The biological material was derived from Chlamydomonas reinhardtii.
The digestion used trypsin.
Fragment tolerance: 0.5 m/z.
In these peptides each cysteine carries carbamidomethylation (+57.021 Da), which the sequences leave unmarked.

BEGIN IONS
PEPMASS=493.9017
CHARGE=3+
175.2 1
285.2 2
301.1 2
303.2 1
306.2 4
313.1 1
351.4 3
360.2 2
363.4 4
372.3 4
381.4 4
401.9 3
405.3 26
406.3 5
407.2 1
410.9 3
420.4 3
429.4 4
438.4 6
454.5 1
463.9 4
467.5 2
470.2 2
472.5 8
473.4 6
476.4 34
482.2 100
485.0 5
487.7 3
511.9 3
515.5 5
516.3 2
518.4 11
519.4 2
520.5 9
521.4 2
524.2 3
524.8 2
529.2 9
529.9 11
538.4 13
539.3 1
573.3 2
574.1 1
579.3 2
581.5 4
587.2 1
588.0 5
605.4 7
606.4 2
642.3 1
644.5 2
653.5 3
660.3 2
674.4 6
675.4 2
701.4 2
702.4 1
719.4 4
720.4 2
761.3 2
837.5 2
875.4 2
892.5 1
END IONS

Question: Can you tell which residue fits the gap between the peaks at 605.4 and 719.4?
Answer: It works out to 114.0, which fits asparagine (N) (residue mass 114.0).

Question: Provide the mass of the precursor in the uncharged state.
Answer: The m/z less the proton mass (1.00728), all multiplied by 3, is 1478.683 Da.

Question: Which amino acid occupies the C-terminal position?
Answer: Arginine, written R.

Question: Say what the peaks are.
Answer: 301.1 is b2, 306.2 is y2, 381.4 is b8²⁺, 405.3 is y3, 406.3 is y3 13C, 410.9 is y7²⁺, 438.4 is b9²⁺, 482.2 is b10²⁺, 518.4 is y4, 519.4 is y4 13C, 529.2 is b11-H2O²⁺, 538.4 is b11²⁺, 588.0 is b12²⁺, 605.4 is y5, 606.4 is y5 13C, 653.5 is b13²⁺, 660.3 is b7, 719.4 is y6, 720.4 is y6 13C, 761.3 is b8

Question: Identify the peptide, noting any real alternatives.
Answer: YHSGGASTNSIVMR (prob. 0.99)

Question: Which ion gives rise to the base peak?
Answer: For m/z 482.2, the assignment is b10²⁺: the first 10 residues (YHSGGASTNS), charge 2+.

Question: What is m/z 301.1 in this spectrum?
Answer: For m/z 301.1, the assignment is b2: the first 2 residues (YH), charge 1+.

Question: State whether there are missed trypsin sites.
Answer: Missed sites: 0.

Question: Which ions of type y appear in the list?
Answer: y2, y3, y4, y5, y6 and y7.